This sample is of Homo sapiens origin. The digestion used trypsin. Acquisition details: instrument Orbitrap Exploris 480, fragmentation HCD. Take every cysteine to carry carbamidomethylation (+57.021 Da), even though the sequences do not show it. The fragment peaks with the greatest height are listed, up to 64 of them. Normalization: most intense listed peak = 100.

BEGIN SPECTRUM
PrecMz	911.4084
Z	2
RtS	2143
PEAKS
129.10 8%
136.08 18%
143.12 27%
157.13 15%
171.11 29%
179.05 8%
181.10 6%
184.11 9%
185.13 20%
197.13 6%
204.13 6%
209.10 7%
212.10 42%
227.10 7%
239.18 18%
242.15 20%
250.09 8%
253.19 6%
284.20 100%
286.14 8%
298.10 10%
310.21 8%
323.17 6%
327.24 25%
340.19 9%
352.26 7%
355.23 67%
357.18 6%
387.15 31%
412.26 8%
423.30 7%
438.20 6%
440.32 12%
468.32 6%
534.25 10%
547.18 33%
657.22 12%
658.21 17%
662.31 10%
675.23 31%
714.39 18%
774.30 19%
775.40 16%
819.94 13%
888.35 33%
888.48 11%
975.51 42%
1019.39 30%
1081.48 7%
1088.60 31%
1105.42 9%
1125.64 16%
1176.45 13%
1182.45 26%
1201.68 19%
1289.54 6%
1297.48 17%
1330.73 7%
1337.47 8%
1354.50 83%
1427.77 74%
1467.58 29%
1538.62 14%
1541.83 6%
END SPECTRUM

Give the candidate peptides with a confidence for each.
GLLALGDYMNVQCHAC
Posterior probability: 0.99

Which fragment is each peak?
179.05 -> y1, 250.09 -> y2, 387.15 -> y3, 547.18 -> y4, 675.23 -> y5, 774.30 -> y6, 888.35 -> y7, 1019.39 -> y8, 1182.45 -> y9, 1297.48 -> y10, 1354.50 -> y11, 1467.58 -> y12, 1538.62 -> y13, 171.11 -> b2, 284.20 -> b3, 355.23 -> b4, 468.32 -> b5, 658.21 -> y5-17, 1337.47 -> y11-17, 143.12 -> a2, 327.24 -> a4, 440.32 -> a5, 157.13 -> int. LA-28, 185.13 -> int. LA, 209.10 -> int. HA, 242.15 -> int. ALG, 286.14 -> int. LGD, 298.10 -> int. CH, 357.18 -> int. ALGD, 136.08 -> immonium Y

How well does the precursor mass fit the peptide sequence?
+0.8 ppm, based on a calculated m/z of 911.4077.

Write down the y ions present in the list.
y1, y2, y3, y4, y5, y6, y7, y8, y9, y10, y11, y12 and y13.